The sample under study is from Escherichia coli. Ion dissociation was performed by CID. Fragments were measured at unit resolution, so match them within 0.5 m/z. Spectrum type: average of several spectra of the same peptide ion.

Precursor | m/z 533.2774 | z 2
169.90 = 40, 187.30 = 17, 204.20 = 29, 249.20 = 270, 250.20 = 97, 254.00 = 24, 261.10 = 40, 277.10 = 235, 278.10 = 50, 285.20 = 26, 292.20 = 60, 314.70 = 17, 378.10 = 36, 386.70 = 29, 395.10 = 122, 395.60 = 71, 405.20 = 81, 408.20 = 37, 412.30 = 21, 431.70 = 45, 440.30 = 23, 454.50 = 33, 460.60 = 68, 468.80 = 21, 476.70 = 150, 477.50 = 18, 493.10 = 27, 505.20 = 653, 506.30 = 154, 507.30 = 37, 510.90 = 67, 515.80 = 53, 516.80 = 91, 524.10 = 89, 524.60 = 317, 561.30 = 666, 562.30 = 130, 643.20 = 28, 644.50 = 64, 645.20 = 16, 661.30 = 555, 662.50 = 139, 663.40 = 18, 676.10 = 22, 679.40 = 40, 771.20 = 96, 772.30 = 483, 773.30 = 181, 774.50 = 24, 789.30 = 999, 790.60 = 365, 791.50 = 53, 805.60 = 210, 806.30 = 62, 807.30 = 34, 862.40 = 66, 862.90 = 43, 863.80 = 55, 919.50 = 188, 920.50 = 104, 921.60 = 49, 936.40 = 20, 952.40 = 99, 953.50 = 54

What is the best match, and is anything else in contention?
IYQRPFGGQ
Est. probability: 0.99

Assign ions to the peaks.
y2 204.20 | y3 261.10 | y4 408.20 | y5 505.20 | y6 661.30 | y7 789.30 | y7++ 395.10 | y8 952.40 | y8++ 476.70 | b2 277.10 | b3 405.20 | b4 561.30 | b7 862.40 | b8 919.50 | y7-NH3 772.30 | a2 249.20 | prec-H2O++ 524.60 | y5 isotope 506.30 | b4 isotope 562.30 | y7-NH3 isotope 773.30 | b8 isotope 920.50 | y8 isotope 953.50

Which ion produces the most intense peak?
m/z 789.30 is assigned as y7, that is, the last 7 residues (QRPFGGQ), charge 1+.

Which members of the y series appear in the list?
y2, y3, y4, y5, y6, y7 and y8.